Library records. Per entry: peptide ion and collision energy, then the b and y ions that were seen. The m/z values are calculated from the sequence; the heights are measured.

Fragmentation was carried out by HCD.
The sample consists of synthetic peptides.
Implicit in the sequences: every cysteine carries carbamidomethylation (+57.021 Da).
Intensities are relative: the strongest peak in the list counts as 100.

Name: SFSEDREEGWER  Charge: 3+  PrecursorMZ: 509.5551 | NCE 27
175.1190 1 y1
235.1077 8 b2
245.6241 1 y3++
274.1348 1 y4++
304.1616 1 y2
322.1397 1 b3
426.1801 1 b7++
481.2279 2 y7++
490.2408 1 y3
490.7014 1 b8++
538.7414 6 y8++
547.2623 2 y4
603.2627 7 y9++
646.7787 100 y10++
676.3049 1 y5
720.3129 4 y11++
805.3475 1 y6

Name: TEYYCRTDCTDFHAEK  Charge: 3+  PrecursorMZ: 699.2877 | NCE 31
147.1128 4 y1
231.0975 38 b2
276.1554 4 y2
316.1635 1 y5++
347.1925 8 y3
394.1609 5 b3
484.2514 5 y4
504.2162 1 y8++
631.3198 10 y5
690.3041 11 y11++
770.3194 21 y12++
847.3945 2 y7
851.8511 42 y13++
933.3827 100 y14++
997.9040 11 y15++
1007.4251 5 y8

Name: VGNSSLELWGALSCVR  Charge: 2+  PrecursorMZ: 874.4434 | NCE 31
157.0972 2 b2
175.1190 7 y1
271.1401 8 b3
274.1874 3 y2
358.1721 7 b4
434.2180 9 y3
445.2041 3 b5
521.2501 21 y4
558.2882 3 b6
634.3341 17 y5
687.3308 7 b7
705.3712 15 y6
762.3927 100 y7
800.4149 8 b8
948.4720 97 y8
986.4942 4 b9
1043.5156 3 b10
1061.5560 55 y9
1114.5527 2 b11
1190.5986 51 y10
1227.6368 1 b12
1303.6827 20 y11
1390.7147 15 y12
1477.7468 6 y13